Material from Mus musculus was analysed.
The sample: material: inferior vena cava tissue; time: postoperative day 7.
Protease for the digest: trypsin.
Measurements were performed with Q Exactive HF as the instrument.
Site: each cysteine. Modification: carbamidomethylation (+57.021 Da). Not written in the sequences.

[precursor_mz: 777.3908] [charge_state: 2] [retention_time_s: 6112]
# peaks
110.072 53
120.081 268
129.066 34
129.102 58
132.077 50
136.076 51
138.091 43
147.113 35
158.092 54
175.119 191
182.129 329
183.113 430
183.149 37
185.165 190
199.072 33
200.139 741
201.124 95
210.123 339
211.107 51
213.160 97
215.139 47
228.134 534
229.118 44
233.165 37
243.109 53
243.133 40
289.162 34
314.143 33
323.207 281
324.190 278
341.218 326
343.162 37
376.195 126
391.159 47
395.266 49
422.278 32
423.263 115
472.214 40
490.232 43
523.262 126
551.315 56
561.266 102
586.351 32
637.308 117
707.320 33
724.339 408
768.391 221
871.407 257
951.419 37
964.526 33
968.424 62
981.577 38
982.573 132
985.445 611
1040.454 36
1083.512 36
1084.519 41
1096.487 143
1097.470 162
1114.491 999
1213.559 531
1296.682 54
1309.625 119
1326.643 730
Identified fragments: y1 +R at 175.119; y2 +N at 289.162; y3 +S at 376.195; y4 +F at 523.262; y5 +N at 637.308; y6 +S at 724.339; y7 +F at 871.407; y8 +N at 985.445; y9 +E at 1114.491; y10 +V at 1213.559; y11 +L at 1326.643; b2 +QV at 228.134; b3 +L at 341.218; y1-NH3 at 158.092; y8-NH3 at 968.424; y9-H2O at 1096.487; y9-NH3 at 1097.470; y11-NH3 at 1309.625; b2-H2O at 210.123; b2-NH3 at 211.107; b3-H2O at 323.207; b3-NH3 at 324.190; b4-H2O at 422.278; b4-NH3 at 423.263; b5-H2O at 551.315; a2 at 200.139; parent-H2O++ at 768.391; internal VL-CO at 185.165; internal VE-CO at 201.124; internal VL at 213.160; internal VE at 229.118; internal VEN at 343.162; internal ENF at 391.159; internal VENF at 490.232; imm. F at 120.081
First choice: QVLVENFSNFSNR [confident, 99%]
Molecular formula: C68H104N20O22 | Monoisotopic mass: 1552.7634 Da | Intensity explained: 81% | Source protein: Thromboxane-A synthase (Tbxas1, P36423) | Location: 98-110